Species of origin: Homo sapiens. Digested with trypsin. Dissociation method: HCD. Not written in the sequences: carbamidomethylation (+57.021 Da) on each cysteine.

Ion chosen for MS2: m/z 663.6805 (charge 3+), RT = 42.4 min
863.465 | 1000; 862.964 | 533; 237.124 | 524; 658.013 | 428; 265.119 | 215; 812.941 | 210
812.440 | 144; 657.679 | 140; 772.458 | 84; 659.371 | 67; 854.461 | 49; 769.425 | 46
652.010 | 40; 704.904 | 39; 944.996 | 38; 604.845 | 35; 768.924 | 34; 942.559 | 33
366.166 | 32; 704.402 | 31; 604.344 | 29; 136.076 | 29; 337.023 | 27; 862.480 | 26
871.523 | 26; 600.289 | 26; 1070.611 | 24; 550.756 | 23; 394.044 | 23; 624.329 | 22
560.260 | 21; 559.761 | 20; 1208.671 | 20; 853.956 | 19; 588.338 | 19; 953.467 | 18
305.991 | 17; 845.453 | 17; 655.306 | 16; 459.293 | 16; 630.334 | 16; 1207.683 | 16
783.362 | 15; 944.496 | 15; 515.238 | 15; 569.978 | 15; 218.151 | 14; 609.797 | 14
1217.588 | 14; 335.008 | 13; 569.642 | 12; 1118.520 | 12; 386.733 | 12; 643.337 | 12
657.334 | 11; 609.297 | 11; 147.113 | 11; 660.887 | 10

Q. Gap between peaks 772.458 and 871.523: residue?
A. Here the gap is 99.065, a match for valine (V) with its residue mass of 99.068.

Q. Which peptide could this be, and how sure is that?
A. TYTSQ[Deamidated]SIHQAVIAEQLAK
Confidence in the match: 99%
Other candidates: none found

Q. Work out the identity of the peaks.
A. 136.076 [immonium Y] | 147.113 [y1] | 218.151 [y2] | 237.124 [a2] | 265.119 [b2] | 366.166 [b3] | 386.733 [y7++] | 459.293 [y4] | 515.238 [b9-H2O++] | 550.756 [b10-H2O++] | 559.761 [b10++] | 560.260 [b10++ isotope] | 588.338 [y5] | 600.289 [b11-H2O++] | 604.344 [y11++] | 604.845 [y11++ isotope] | 609.297 [b11++] | 609.797 [b11++ isotope] | 657.679 [parent-H2O+++] | 658.013 [parent-NH3+++] | 659.371 [y6] | 660.887 [y12++] | 704.402 [y13++] | 704.904 [y13++ isotope] | 768.924 [y14++] | 769.425 [y14++ isotope] | 772.458 [y7] | 812.440 [y15++] | 812.941 [y15++ isotope] | 853.956 [y16-H2O++] | 862.964 [y16++] | 863.465 [y16++ isotope] | 871.523 [y8] | 942.559 [y9] | 944.496 [y17++] | 1118.520 [b10] | 1207.683 [y11] | 1217.588 [b11]

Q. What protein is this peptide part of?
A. Conserved oligomeric Golgi complex subunit 5 (COG5, Q9UP83), residues 77 to 94.

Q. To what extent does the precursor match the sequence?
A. The theoretical m/z is 663.6811, which gives an error of -0.9 ppm.

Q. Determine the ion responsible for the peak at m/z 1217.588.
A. It is b11 at m/z 1217.588: the first 11 residues (TYTSQSIHQAV), charge 1+.

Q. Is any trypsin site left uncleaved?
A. No.